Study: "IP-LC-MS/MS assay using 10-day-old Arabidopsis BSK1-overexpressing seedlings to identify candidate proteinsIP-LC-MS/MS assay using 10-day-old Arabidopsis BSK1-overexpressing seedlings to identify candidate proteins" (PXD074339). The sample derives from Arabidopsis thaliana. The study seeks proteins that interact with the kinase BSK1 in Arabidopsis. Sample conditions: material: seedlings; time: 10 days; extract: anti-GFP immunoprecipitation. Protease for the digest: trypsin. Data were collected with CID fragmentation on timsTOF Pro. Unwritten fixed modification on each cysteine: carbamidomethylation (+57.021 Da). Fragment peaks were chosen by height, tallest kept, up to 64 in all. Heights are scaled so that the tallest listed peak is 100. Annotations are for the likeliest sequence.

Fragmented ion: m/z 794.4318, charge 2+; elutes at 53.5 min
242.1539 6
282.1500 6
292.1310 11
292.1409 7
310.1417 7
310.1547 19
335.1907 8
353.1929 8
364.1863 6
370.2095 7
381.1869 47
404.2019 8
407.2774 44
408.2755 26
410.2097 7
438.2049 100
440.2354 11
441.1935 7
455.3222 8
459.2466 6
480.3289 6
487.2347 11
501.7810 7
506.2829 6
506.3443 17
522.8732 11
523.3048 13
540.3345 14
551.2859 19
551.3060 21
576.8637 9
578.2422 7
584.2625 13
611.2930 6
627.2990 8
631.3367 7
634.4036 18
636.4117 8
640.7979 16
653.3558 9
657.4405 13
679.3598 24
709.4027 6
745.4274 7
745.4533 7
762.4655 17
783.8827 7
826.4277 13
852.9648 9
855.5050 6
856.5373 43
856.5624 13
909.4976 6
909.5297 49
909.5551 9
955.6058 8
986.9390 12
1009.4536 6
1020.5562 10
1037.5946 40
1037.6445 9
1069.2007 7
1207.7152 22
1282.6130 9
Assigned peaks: 407.2774 = y3 +FLK, 506.3443 = y4 +V, 634.4036 = y5 +Q, 762.4655 = y6 +Q, 909.5297 = y7 +F, 1037.5946 = y8 +Q, 1207.7152 = y10 +GL, 310.1417 = b3 +(-17.03)-QPT, 381.1869 = b4 +A, 438.2049 = b5 +G, 551.2859 = b6 +L, 679.3598 = b7 +Q, 826.4277 = b8 +F, 745.4274 = y6-NH3, 1020.5562 = y8-NH3, 292.1310 = b3-H2O, 282.1500 = a3, 410.2097 = a5, 242.1539 = int AGL, 404.2019 = int QFQ
First choice: (-17.03)-QPTAGLQFQQVFLK, probability 90%
PTMs: cyclisation to pyroglutamate on the N-terminus
Monoisotopic mass: 1586.8457 Da
Precursor error: +2.1 ppm
Explained intensity: 51%
Cleavages seen: 9 of 13